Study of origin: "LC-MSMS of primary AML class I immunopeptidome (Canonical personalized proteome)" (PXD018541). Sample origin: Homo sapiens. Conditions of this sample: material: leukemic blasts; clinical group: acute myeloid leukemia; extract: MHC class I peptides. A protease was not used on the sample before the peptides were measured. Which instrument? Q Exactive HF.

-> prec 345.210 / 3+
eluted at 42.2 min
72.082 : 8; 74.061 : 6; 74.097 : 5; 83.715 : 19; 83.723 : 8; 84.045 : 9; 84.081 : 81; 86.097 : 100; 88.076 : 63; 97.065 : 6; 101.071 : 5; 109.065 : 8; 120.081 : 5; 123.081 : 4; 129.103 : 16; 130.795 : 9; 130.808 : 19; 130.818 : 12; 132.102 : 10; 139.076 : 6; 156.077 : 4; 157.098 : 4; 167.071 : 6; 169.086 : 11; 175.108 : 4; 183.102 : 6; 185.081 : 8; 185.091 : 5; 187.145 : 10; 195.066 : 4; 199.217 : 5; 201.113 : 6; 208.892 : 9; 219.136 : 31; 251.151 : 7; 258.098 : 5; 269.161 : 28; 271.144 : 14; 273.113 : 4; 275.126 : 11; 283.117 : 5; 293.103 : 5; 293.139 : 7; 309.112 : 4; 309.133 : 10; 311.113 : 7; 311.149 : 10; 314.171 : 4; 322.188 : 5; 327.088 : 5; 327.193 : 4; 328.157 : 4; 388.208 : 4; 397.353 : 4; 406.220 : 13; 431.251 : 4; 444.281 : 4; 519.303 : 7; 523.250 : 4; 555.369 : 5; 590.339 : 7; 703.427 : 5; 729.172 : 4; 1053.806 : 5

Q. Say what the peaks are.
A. {"74.061": "imm T", "84.081": "imm K-NH3", "86.097": "imm L/I", "132.102": "y1", "157.098": "b3-H2O^2", "251.151": "y2-H2O", "269.161": "y2", "314.171": "b3-NH3", "322.188": "int(ALH)", "388.208": "y3-H2O", "406.220": "y3", "444.281": "b4", "519.303": "y4", "590.339": "y5", "703.427": "y6"}

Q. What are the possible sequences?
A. KTTLALHHL (secure)

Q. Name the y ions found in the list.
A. y1, y2, y3, y4, y5 and y6.

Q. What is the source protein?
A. ER membrane protein complex subunit 1 (EMC1, Q8N766), residues 148 to 156.

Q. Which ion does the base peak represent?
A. The ion at m/z 86.097 is imm L/I, corresponding to the immonium ion of leucine or isoleucine.